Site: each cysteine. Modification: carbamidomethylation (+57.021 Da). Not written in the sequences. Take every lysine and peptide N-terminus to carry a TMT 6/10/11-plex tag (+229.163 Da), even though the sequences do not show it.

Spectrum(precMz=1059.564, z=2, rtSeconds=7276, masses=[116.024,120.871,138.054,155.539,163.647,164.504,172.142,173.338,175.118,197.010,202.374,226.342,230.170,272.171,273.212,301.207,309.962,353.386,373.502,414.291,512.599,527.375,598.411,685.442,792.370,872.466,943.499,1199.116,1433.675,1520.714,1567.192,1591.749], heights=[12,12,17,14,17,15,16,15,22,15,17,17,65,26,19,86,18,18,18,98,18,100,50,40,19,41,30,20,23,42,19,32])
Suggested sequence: ALLASSCGSVAPASIMTPR - confident, 99%
Molecular formula: C87[13C]4H157N24[15N]O28S2
Monoisotopic mass: 2117.1176 Da
From protein: Cubilin (CUBN, A0ABI7YTC7)
Protein positions: 2874-2892
Explained peaks: 175.118 = y1; 230.170 = whole tag; 272.171 = y2; 273.212 = a1; 301.207 = b1; 414.291 = b2; 527.375 = b3; 598.411 = b4; 685.442 = b5; 872.466 = y8; 943.499 = y9; 1433.675 = y14; 1520.714 = y15; 1591.749 = y16

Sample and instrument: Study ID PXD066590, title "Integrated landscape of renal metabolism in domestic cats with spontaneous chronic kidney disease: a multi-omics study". The sample was sourced from Felis catus. Recorded for this sample: material: kidney cortex. Proteolysis: trypsin. Mass spectrometer used: Orbitrap Fusion Lumos.